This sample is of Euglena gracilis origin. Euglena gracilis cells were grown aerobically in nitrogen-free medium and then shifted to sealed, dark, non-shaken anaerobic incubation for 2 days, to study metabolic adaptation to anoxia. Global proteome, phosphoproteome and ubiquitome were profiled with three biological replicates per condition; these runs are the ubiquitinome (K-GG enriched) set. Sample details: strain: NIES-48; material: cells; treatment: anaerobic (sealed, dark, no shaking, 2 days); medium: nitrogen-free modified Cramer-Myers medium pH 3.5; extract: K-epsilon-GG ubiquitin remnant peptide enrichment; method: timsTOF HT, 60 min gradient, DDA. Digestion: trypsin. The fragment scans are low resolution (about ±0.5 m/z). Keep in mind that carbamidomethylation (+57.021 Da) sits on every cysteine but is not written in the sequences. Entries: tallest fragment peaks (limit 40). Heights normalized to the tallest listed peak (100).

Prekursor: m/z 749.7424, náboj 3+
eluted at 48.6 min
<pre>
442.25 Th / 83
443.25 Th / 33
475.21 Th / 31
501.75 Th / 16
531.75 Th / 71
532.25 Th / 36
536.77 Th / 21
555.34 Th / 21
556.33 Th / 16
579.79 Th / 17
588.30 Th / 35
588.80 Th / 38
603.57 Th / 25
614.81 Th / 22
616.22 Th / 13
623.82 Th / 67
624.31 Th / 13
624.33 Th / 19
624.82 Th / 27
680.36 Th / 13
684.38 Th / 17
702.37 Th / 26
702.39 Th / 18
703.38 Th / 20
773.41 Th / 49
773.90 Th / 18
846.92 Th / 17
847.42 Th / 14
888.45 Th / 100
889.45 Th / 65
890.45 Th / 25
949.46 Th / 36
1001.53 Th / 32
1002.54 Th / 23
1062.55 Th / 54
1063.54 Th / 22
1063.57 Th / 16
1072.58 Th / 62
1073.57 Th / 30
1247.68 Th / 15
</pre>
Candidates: {"SVHEPLQTGLIAIDAM(+15.99)IPIGR": 0.90}
Modified residues: oxidation on M16
Calculated mass: 2246.2093 Da
Precursor mass error: -1.7 ppm
Explained intensity: 77%
Cleavages seen: 9 of 20
From protein: ATP synthase subunit alpha, chloroplastic (atpA, P30392)
Residues: 142-162
Residues whose order the peaks leave open: S1-G9, P18-R21
What each peak is: y_4 = 442.25; y_5 = 555.34; y_6 = 702.37; y_7 = 773.41; y_8 = 888.45; y_9 = 1001.53; y_9++ = 501.75; y_10 = 1072.58; y_10++ = 536.77; b_9 = 949.46; b_9++ = 475.21; b_10 = 1062.55; b_10++ = 531.75; b_11++ = 588.80; b_12++ = 623.82; b_13++ = 680.36; b_15++ = 773.90; b_16++ = 846.92; y_6-H2O = 684.38; b_12-H2O++ = 614.81; b_11-NH3++ or b_11-H2O++ = 579.79; y_4 isotope = 443.25; y_8 isotope = 889.45; y_9 isotope = 1002.54; b_10 isotope = 1063.54; y_10 isotope = 1073.57